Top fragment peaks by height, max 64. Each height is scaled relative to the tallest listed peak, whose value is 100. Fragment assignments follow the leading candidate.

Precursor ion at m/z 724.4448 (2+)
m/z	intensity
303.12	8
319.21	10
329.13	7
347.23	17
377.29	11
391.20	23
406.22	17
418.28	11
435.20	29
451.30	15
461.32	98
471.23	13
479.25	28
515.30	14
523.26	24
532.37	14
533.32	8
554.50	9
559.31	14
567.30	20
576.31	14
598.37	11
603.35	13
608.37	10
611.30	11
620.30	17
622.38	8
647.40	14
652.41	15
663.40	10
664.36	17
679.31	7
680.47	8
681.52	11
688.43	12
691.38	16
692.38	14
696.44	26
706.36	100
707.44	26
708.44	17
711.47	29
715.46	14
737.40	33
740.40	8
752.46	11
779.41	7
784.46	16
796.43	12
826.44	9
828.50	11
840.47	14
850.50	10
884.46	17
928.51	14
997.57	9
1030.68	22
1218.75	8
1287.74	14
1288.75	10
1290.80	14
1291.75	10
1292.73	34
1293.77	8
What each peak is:
* 418.28 = b1
* 451.30 = y1
* 598.37 = y2
* 622.38 = b3
* 711.47 = y3
* 715.46 = precursor-H2O 2+
* 737.40 = b4
* 826.44 = y4
* 850.50 = b5
* 997.57 = b6
* 1030.68 = y6
Proposed peptides:
1. (tmtpro)-LGFDLFK(tmtpro) 0.90
PTMs: a TMTpro tag on the N-terminus and a TMTpro tag on K7
Monoisotopic mass: 1446.8732 Da
Precursor error: +1.3 ppm
Explained intensity: 15%
Bonds covered: 5 of 6
Organism: Homo sapiens
Measured neutral mass: 1446.875 Da
Residues whose order the peaks leave open: G2-F3

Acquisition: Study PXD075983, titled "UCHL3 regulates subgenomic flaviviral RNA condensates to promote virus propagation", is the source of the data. The specimen is from Homo sapiens. Recorded for this sample: strain: HEK293; material: streptavidin pulldown of cell lysate; extract: biotinylated proteins (BASU proximity labelling, streptavidin enrichment); mixed conditions: ZIKV sfRNA-BoxB or control RNA motif, Zika virus or mock infection. Protein cleavage by trypsin. Fragmentation was carried out by CID, with Q Exactive HF as the instrument. Fragment masses are of low resolution, good to about 0.5 m/z.